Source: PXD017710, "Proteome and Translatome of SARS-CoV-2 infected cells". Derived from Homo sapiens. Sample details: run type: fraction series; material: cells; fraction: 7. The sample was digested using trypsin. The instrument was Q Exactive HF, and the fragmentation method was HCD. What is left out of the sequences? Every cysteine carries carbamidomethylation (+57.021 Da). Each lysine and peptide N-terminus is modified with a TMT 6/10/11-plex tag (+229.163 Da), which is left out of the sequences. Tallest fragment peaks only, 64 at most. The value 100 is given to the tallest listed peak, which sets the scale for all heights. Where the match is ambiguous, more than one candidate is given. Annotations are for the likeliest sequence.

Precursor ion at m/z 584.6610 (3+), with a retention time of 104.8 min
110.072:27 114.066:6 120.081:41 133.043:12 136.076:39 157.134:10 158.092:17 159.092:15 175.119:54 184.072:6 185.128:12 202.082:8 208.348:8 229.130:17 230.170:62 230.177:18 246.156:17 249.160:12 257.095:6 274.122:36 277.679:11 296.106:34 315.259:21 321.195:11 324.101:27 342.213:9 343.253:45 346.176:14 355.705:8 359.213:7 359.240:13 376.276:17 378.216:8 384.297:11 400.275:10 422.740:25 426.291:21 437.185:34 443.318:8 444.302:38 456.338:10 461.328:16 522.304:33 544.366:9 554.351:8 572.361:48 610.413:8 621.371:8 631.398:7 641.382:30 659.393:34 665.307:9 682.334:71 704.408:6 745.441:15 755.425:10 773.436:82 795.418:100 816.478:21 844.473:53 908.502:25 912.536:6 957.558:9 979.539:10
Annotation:
ion	m/z
y1	175.119
y2	246.156
y3	359.240
y4	522.304
y5	682.334
y6	795.418
y7	908.502
y8	979.539
b1	343.253
b2	444.302
b3	572.361
b4	659.393
b5	773.436
b6	844.473
b7	957.558
y1-NH3	158.092
y2-NH3	229.130
y3-NH3	342.213
y5-NH3	665.307
b2-H2O	426.291
b3-H2O	554.351
b4-H2O	641.382
b5-H2O	755.425
a1	315.259
a3	544.366
a4	631.398
a5	745.441
a6	816.478
internal-AI-CO	157.134
internal-SN-H2O	184.072
internal-AI	185.128
internal-SN	202.082
internal-LC	274.122
internal-CY-CO	296.106
internal-CY	324.101
internal-LCY	437.185
Imm-C(cam)	133.043
Imm-Y	136.076
whole tag	230.170
Best hit: ITQSNAILCYIAR - near certain, 99%
Modifications: only the fixed ones | Chemical formula: C74[13C]4H131N20[15N]O22S | Error: +0.5 ppm | Share of listed intensity explained: 78% | Backbone bonds with an ion: 12 of 12 | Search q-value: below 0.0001 | Residues the ladder does not order: none